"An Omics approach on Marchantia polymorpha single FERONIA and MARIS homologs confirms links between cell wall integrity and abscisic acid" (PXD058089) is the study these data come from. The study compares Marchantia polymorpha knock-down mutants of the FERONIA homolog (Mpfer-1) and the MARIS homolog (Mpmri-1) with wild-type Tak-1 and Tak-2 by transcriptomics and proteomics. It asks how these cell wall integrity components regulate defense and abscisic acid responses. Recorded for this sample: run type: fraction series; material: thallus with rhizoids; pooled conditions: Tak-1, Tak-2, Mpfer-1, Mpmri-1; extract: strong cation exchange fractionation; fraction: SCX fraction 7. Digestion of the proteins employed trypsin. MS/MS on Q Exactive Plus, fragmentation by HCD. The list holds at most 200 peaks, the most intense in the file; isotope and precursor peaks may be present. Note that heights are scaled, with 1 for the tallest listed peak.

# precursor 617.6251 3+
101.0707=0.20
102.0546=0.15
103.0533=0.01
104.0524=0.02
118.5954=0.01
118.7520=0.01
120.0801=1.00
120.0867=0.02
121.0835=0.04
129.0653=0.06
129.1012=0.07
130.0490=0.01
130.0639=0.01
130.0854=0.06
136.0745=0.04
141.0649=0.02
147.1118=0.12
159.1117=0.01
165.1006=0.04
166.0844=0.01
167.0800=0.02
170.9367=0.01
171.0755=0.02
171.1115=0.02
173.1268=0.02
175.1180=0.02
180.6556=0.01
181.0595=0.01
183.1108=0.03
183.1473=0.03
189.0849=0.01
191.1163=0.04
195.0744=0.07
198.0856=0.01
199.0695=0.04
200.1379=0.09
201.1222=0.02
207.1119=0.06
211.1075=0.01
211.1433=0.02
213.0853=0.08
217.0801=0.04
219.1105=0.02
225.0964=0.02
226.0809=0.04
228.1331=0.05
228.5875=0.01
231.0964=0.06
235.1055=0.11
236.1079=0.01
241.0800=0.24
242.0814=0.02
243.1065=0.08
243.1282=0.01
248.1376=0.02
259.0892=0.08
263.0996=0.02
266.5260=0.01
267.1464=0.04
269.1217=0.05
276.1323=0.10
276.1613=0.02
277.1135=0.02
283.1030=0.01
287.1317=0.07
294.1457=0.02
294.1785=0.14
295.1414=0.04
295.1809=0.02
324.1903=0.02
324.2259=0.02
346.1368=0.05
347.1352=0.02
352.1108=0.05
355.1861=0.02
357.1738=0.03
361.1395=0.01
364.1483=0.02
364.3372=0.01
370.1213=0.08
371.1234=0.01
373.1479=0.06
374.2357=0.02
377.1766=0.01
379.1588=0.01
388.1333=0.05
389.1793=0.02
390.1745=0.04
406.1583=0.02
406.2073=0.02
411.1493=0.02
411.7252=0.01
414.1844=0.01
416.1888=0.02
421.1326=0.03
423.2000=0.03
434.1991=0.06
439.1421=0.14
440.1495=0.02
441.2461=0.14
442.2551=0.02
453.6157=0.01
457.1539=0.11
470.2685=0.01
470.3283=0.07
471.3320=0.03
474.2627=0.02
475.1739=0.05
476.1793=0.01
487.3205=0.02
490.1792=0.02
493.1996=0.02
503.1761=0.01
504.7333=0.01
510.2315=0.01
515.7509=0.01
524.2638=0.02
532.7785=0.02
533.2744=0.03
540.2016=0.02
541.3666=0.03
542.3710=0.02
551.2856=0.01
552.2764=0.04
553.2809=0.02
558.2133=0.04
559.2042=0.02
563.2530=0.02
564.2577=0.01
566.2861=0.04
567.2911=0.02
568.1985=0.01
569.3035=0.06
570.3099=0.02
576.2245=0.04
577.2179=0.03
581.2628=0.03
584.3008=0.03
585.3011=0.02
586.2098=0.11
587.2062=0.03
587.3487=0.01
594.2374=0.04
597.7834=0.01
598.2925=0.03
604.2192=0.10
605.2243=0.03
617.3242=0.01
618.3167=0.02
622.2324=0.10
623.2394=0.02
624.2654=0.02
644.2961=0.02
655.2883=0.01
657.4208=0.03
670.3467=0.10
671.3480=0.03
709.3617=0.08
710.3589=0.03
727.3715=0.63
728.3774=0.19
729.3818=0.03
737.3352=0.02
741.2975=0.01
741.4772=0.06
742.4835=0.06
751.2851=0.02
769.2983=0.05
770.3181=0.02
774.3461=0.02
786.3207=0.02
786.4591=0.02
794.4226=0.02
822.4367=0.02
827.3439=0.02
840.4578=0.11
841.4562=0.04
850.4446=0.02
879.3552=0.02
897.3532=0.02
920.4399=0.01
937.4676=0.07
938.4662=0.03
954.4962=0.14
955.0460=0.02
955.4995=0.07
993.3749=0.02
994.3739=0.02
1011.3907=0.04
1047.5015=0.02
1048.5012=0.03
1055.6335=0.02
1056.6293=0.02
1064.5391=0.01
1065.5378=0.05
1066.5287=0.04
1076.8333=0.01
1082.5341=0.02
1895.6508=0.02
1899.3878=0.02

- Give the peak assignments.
  101.0707 [Q immonium], 102.0546 [a1], 120.0801 [F immonium], 121.0835 [F immonium isotope], 129.1012 [y1-18], 130.0854 [y1-17], 147.1118 [y1], 171.1115 [int. LG], 189.0849 [int. ES-28], 199.0695 [int. ES-18], 200.1379 [int. NL-28], 207.1119 [int. SF-28], 217.0801 [int. ES], 228.1331 [int. NL], 231.0964 [a2], 235.1055 [int. SF], 236.1079 [int. SF isotope], 241.0800 [b2-18], 242.0814 [b2-18 isotope], 243.1065 [int. QN], 248.1376 [int. FQ-28], 259.0892 [b2], 267.1464 [int. FF-28], 269.1217 [int. GTQ-18], 276.1323 [int. FQ], 287.1317 [int. GTQ], 294.1785 [y2], 295.1414 [int. FF], 295.1809 [y2 isotope], 346.1368 [int. ESF-18], 355.1861 [y6-18(2+)], 364.1483 [int. ESF], 370.1213 [b3-18], 371.1234 [b3-18 isotope], 377.1766 [int. TQF], 388.1333 [b3], 390.1745 [int. FQN], 411.7252 [y7-18(2+)], 423.2000 [int. FFQ], 434.1991 [int. GTQF], 441.2461 [y3], 457.1539 [b4-18], 510.2315 [int. SFFQ], 532.7785 [y9-18(2+)], 533.2744 [y9-17(2+)], 552.2764 [y4-17], 553.2809 [y4-17 isotope], 569.3035 [y4], 570.3099 [y4 isotope], 594.2374 [a5], 604.2192 [b5-18], 605.2243 [b5-18 isotope], 622.2324 [b5], 623.2394 [b5 isotope], 670.3467 [y5], 671.3480 [y5 isotope], 709.3617 [y6-18], 710.3589 [y6-18 isotope], 727.3715 [y6], 728.3774 [y6 isotope], 729.3818 [y6 2nd isotope], 751.2851 [b6-18], 769.2983 [b6], 822.4367 [y7-18], 840.4578 [y7], 841.4562 [y7 isotope], 879.3552 [b7-18], 897.3532 [b7], 937.4676 [y8-17], 938.4662 [y8-17 isotope], 954.4962 [y8], 955.4995 [y8 isotope], 993.3749 [b8-18], 994.3739 [b8-17], 1011.3907 [b8], 1064.5391 [y9-18], 1065.5378 [y9-17]

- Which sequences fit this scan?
  1) EEESFFQNLGTQFFK, 99%

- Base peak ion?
  The peak at m/z 120.0801 belongs to F immonium, i.e. the immonium ion of phenylalanine.

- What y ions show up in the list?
  y1, y2, y3, y4, y5, y6, y7 and y8.

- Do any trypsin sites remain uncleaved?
  Missed cleavages: none.

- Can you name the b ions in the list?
  b2, b3, b5, b6, b7 and b8.